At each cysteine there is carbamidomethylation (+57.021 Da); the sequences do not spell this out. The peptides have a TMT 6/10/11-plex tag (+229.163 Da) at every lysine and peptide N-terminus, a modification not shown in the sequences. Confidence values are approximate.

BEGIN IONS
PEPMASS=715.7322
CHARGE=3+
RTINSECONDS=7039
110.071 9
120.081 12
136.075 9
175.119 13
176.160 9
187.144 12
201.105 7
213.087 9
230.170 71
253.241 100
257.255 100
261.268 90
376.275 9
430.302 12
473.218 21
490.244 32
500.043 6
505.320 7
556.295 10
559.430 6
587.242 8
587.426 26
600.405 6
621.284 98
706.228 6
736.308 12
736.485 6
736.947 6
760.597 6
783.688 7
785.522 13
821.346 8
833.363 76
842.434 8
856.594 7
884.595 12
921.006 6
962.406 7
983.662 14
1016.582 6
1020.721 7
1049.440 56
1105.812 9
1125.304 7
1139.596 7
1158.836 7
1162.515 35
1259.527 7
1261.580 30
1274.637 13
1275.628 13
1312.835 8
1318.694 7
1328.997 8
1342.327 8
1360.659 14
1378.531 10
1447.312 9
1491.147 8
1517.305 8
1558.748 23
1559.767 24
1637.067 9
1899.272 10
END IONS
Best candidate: KPTVVISEPDMPMSR
ID confidence: confident, 99%
Calculated mass: 2144.1739 Da
Precursor mass error: +0.4 ppm
Cleavages seen: 11 of 14
Source protein: Spectrin beta chain (MGAL_10B079156, A0A8B6DFL6)
Location: 2183-2197
Species: Mytilus galloprovincialis
Neutral mass: 2144.175 Da
Residues whose order the peaks leave open: P2-T3, P12-S14
Ions assigned:
175.119: y1
490.244: y4
621.284: y5
736.308: y6
833.363: y7
962.406: y8
1049.440: y9
1162.515: y10
1261.580: y11
1360.659: y12
1558.748: y14
587.426: b1
785.522: b3
884.595: b4
983.662: b5
1312.835: b8
473.218: y4-NH3
559.430: a1
213.087: internal-PD
230.170: whole tag

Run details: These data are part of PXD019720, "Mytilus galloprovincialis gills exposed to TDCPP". Organism(s): Mytilus galloprovincialis. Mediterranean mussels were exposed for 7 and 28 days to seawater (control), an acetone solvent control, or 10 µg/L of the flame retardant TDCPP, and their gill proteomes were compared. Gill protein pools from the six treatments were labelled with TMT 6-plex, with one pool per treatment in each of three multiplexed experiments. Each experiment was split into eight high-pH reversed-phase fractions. Enzymatic digestion was performed using trypsin. The peptides were measured on LTQ Orbitrap Elite.